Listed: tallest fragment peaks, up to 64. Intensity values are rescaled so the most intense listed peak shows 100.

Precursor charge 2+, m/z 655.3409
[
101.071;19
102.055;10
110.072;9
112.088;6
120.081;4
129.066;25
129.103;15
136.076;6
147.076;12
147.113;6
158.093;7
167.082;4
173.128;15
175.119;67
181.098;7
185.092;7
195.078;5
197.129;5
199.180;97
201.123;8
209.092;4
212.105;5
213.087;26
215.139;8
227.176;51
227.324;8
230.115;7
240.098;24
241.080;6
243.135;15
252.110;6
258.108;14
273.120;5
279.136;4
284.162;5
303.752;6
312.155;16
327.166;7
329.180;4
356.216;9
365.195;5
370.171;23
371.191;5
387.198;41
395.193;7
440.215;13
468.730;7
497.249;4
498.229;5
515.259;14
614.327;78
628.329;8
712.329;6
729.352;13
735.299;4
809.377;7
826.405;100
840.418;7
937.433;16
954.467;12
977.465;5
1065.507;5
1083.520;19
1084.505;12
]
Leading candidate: LLEQPDVQPDR
Confidence: confident
Formula: C56H92N16O20
Calculated monoisotopic mass: 1308.6674 Da
Precursor mass error: -0.1 ppm
Explained intensity: 75%
Cleavages seen: 8 of 10
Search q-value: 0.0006
Order taken from the database: P9-D10
Fragment ions: 826.405 (y7) | 199.180 (a2) | 614.327 (y5) | 175.119 (y1) | 227.176 (b2) | 387.198 (y3) | 213.087 (internal PD) | 240.098 (internal EQ-H2O) | 370.171 (y3-NH3) | 101.071 (Imm-Q) | 312.155 (internal PDV) | 937.433 (y8-NH3) | 243.135 (internal LE) | 258.108 (internal EQ) | 515.259 (y4) | 729.352 (y6) | 440.215 (internal QPDV) | 954.467 (y8) | 102.055 (Imm-E) | 356.216 (b3) | 215.139 (internal LE-CO) | 185.092 (internal PD-CO) | 230.115 (internal EQ-CO) | 809.377 (y7-NH3) | 468.730 (y8-H2O^2) | 158.093 (y1-NH3) | 112.088 (Imm-R-NH3) | 712.329 (y6-NH3) | 273.120 (y2-NH3) | 498.229 (y4-NH3) | 371.191 (internal LEQ) | 497.249 (y4-H2O)

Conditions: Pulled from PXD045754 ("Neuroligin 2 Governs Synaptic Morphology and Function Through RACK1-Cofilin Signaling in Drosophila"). The specimen is from Drosophila melanogaster. The digestion used trypsin. Run on Q Exactive, fragmented with HCD.